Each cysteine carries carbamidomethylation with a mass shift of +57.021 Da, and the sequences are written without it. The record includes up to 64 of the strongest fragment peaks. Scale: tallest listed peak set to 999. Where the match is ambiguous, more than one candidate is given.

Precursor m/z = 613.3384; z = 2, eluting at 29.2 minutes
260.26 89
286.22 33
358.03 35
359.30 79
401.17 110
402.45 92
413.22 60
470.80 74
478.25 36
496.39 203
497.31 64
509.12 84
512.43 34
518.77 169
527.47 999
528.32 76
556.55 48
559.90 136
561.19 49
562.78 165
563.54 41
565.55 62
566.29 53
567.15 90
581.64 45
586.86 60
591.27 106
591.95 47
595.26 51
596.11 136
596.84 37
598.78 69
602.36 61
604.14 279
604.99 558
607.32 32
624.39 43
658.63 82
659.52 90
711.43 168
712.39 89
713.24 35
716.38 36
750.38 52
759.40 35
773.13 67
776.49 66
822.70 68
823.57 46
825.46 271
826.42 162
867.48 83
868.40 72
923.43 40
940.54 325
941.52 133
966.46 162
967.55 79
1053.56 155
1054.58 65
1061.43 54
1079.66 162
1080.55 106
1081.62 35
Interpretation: TALDNSQHVLK (almost certain, 99%)
Mods: none
Intensity explained: 58%
Cleavages seen: 10 of 10
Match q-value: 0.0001
Residues whose order the peaks leave open: none
Fragment ions: 260.26 y2; 286.22 b3; 359.30 y3; 401.17 b4; 413.22 y7++; 470.80 y8++; 478.25 y4-H2O; 496.39 y4; 527.47 y9++; 562.78 y10++; 602.36 b6; 604.14 p-H2O++; 607.32 y5-NH3; 624.39 y5; 711.43 y6; 825.46 y7; 826.42 y7 M+1; 867.48 b8; 923.43 y8-NH3; 940.54 y8; 941.52 y8 M+1; 966.46 b9; 967.55 b9 M+1; 1053.56 y9; 1054.58 y9 M+1; 1079.66 b10; 1080.55 b10 M+1

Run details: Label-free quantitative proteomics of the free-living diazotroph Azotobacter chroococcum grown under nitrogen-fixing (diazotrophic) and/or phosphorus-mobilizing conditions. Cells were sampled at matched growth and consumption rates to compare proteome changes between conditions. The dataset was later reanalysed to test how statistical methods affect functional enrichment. Cells washed in phosphate buffer, sonicated, proteins precipitated with 2D Clean-Up kit, resuspended in urea buffer; label-free LC-MS/MS on Orbitrap Fusion. Sample details: organism: Azotobacter chroococcum; strain: NCIMB 8003; material: cells. The digesting enzyme was trypsin. These are CID spectra acquired on Orbitrap Fusion. Low-resolution MS/MS; allow 0.5 m/z on fragment masses.